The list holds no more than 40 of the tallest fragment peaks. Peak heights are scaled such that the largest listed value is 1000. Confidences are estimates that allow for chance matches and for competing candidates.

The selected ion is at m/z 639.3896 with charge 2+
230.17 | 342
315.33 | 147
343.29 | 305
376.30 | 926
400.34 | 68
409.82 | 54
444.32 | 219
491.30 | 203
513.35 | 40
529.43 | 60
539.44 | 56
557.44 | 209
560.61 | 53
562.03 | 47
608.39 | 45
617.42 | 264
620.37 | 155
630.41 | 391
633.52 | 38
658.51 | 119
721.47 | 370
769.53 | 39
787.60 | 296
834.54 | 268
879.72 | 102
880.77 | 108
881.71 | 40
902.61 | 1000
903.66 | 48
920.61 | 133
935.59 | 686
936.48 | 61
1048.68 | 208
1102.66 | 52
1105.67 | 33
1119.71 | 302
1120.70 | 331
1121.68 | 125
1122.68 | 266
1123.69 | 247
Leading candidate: [+229.1629]-LTLTEDK[+229.1629] (confident, 99%)
Monoisotopic mass: 1276.7644 Da
Error: +0.2 ppm
Backbone bonds with an ion: 6 of 6
Measured neutral mass: 1276.765 Da
Order taken from the database: none
Peak labels: 315.33 a(1)+, 343.29 b(1)+, 376.30 y(1)+, 444.32 b(2)+, 491.30 y(2)+, 529.43 a(3)+, 539.44 b(3)-H2O+, 557.44 b(3)+, 620.37 y(3)+, 630.41 parent-H2O++, 658.51 b(4)+, 721.47 y(4)+, 769.53 b(5)-H2O+, 787.60 b(5)+, 834.54 y(5)+, 902.61 b(6)+, 903.66 b(6)+ 13C, 935.59 y(6)+, 936.48 y(6)+ 13C

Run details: Source species: Homo sapiens. Sample conditions: run type: fraction series; strain: Jurkat; material: cells; health: T-cell acute lymphoblastic leukemia cell line; time: 4 hours; tmt channels: vehicle (DMSO) x3, ALV1 1 µM, ALV2 1 µM; fraction: 10. The proteins were cleaved with trypsin. These are CID spectra acquired on Orbitrap Fusion Lumos. Fragment masses are of low resolution, good to about 0.5 m/z.